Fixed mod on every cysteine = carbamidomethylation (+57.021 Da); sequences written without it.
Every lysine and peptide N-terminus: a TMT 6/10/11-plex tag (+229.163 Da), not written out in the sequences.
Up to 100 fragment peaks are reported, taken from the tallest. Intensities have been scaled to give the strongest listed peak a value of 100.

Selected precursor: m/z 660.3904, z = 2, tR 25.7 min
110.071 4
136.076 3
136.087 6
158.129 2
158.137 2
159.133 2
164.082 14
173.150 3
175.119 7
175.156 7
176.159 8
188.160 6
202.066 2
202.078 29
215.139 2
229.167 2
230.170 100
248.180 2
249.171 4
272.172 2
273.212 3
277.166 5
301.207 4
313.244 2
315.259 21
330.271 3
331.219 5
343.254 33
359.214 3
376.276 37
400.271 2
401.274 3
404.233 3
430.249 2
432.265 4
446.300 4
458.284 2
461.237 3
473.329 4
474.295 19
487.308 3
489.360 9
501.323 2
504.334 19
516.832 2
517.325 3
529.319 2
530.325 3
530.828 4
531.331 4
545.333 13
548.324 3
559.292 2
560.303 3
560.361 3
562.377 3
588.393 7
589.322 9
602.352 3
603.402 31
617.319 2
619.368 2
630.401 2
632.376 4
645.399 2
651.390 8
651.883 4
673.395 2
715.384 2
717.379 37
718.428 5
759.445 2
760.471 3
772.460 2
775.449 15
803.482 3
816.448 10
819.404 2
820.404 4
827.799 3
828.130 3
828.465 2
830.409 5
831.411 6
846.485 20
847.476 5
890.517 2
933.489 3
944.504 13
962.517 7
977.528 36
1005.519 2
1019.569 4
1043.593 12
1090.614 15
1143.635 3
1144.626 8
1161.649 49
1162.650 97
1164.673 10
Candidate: IMAGDVQK - 0.99
Monoisotopic mass: 1318.7685 Da; Precursor mass error: -1.7 ppm; Measured neutral mass: 1318.766 Da; Specificity: one end was not made by the enzyme
Labelled peaks: 230.170 = intact tag, 717.379 = b5, 376.276 = y1, 977.528 = y7, 343.254 = b1, 603.402 = y3, 315.259 = a1, 846.485 = y6, 474.295 = b2, 504.334 = y2, 775.449 = y5, 545.333 = b3, 944.504 = b7, 816.448 = b6, 651.390 = parent-H2O 2+, 718.428 = y4, 446.300 = a2, 651.883 = parent-NH3 2+, 602.352 = b4, 487.308 = y2-NH3

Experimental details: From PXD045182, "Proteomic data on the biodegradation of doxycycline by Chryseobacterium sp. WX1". The sample was prepared from Chryseobacterium sp. P567. Proteins were cut into peptides with trypsin. Acquisition details: instrument Orbitrap Exploris 480, fragmentation HCD.